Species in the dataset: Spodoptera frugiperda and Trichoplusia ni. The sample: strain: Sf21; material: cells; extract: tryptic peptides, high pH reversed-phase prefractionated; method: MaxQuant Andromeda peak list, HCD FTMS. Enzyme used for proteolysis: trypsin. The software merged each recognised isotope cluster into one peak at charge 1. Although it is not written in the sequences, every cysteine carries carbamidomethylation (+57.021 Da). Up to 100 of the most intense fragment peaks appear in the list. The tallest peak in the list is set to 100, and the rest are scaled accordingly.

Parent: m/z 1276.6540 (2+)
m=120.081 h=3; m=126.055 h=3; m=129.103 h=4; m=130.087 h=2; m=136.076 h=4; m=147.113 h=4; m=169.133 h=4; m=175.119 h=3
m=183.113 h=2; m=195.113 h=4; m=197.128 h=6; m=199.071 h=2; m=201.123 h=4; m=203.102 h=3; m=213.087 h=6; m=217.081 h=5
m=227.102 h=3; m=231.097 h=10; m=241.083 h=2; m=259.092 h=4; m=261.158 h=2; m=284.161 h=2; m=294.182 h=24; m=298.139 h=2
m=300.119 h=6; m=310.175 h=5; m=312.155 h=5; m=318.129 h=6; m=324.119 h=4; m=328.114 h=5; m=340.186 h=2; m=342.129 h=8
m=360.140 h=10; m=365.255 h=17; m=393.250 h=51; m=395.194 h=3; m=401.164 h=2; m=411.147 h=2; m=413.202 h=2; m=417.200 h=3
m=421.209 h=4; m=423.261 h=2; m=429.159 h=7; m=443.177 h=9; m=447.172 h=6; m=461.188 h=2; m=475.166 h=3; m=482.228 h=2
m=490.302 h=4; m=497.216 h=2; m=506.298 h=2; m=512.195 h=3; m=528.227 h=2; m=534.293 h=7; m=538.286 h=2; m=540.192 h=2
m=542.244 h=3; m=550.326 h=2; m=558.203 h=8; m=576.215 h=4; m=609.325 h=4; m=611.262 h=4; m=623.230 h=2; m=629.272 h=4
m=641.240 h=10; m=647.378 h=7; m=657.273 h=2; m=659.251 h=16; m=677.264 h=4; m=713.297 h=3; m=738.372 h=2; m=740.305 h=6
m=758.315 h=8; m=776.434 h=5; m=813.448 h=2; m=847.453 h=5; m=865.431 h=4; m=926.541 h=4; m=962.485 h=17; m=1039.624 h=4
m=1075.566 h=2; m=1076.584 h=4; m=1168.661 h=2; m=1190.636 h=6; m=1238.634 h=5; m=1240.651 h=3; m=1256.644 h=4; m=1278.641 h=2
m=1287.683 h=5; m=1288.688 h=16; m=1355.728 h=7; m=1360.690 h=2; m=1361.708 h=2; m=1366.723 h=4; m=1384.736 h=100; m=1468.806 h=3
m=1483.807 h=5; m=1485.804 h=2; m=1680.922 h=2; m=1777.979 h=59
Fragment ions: [(147.113, "y(1)"), (310.175, "y(2)"), (423.261, "y(3)"), (538.286, "y(4)"), (609.325, "y(5)"), (738.372, "y(6)"), (1190.636, "y(10)"), (1287.683, "y(11)"), (1384.736, "y(12)"), (1483.807, "y(13)"), (217.081, "b(2)"), (318.129, "b(3)"), (447.172, "b(4)"), (576.215, "b(5)"), (677.264, "b(6)"), (129.103, "y(1)-H2O"), (130.087, "y(1)-NH3"), (1075.566, "y(9)-H2O"), (1366.723, "y(12)-H2O"), (199.071, "b(2)-H2O"), (300.119, "b(3)-H2O"), (429.159, "b(4)-H2O"), (558.203, "b(5)-H2O"), (659.251, "b(6)-H2O"), (758.315, "b(7)-H2O"), (294.182, "internal-VPP"), (340.186, "internal-PEI"), (342.129, "internal-TEE-H2O"), (360.140, "internal-TEE"), (393.250, "internal-VPPV"), (421.209, "internal-PPPE"), (461.188, "internal-TEET"), (475.166, "internal-DTEE"), (490.302, "internal-PPVVP"), (534.293, "internal-PPPEI"), (550.326, "internal-PPEII"), (647.378, "internal-PPPEII"), (136.076, "Y immonium")]
Peptide call: TDTEETVPPVVPPPEIIEADLYK
Assignment confidence: very strong, 99%
PTMs: none
Molecular formula: C116H182N24O40
Intensity explained: 52%
Bond coverage: 15 of 22
Source protein: SFRICE_009986 (SFRICE_009986, A0A2H1VMW6)
Protein positions: 24-46
Measured neutral mass: 2551.293 Da
Order taken from the database: T1-D2, V7-V10, P14-I17